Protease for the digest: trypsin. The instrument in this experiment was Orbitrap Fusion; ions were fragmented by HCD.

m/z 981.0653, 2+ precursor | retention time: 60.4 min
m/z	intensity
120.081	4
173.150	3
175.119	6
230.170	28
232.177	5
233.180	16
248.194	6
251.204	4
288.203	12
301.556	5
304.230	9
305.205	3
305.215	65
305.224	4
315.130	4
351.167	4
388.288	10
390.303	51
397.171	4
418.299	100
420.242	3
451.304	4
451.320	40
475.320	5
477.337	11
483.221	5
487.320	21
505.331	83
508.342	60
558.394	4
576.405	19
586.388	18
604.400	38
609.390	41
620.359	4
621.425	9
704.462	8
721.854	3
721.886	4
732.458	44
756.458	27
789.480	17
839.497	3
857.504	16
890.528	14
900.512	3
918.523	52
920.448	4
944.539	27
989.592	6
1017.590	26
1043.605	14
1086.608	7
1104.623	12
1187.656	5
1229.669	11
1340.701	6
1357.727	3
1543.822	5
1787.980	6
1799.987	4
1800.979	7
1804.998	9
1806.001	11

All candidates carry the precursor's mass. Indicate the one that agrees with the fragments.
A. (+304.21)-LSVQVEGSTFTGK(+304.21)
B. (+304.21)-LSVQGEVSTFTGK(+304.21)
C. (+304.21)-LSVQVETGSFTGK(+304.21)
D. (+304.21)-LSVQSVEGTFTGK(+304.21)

B
Matched b and y ions stand at 15 for A, 18 for B, 12 for C and 13 for D.

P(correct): 0.99
Peak identities: 120.081 (F immonium); 305.215 (tag ion); 315.130 (int QGE); 390.303 (a1); 418.299 (b1); 451.320 (y1); 477.337 (a2); 487.320 (b2-H2O); 505.331 (b2); 508.342 (y2); 576.405 (a3); 586.388 (b3-H2O); 604.400 (b3); 609.390 (y3); 704.462 (a4); 732.458 (b4); 756.458 (y4); 789.480 (b5); 839.497 (y5-H2O); 857.504 (y5); 890.528 (a6); 900.512 (b6-H2O); 918.523 (b6); 944.539 (y6); 989.592 (a7); 1017.590 (b7); 1043.605 (y7); 1086.608 (b8-H2O); 1104.623 (b8); 1187.656 (b9-H2O); 1229.669 (y9); 1340.701 (y10-NH3); 1357.727 (y10); 1543.822 (y12)